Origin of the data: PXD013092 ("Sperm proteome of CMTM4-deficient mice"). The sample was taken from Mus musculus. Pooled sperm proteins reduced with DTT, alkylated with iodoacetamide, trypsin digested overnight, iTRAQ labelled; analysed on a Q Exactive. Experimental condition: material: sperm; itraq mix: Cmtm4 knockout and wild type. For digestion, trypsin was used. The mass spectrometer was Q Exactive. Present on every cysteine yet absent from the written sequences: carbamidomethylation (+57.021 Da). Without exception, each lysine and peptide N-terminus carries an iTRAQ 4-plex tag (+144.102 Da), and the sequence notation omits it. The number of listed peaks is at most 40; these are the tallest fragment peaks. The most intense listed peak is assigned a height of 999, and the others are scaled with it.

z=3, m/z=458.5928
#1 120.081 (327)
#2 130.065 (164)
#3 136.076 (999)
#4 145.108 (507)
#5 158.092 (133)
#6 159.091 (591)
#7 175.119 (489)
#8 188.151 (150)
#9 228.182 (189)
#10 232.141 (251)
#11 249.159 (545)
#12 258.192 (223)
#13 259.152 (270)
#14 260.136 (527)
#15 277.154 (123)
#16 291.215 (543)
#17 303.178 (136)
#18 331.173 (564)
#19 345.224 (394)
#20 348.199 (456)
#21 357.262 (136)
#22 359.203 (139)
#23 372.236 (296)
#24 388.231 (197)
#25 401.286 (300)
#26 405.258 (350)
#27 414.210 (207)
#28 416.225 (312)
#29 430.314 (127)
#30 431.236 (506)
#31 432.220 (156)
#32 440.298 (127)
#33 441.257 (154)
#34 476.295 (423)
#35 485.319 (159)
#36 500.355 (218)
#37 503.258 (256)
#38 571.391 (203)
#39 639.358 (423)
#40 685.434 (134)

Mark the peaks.
y1 +R: 175.119
y3 +LL: 401.286
y4 +V: 500.355
y5 +A: 571.391
y6 +N: 685.434
b2 +AD: 331.173
b3 +T: 432.220
b4 +A: 503.258
y1-NH3: 158.092
b3-H2O: 414.210
a1: 188.151
a2: 303.178
immonium W: 159.091
tag ion: 145.108

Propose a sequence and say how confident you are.
ADTAWNAVLLR 99%

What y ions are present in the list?
y1, y3, y4, y5 and y6.

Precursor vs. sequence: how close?
The mass error is -1.4 ppm, as the calculated m/z is 458.5934.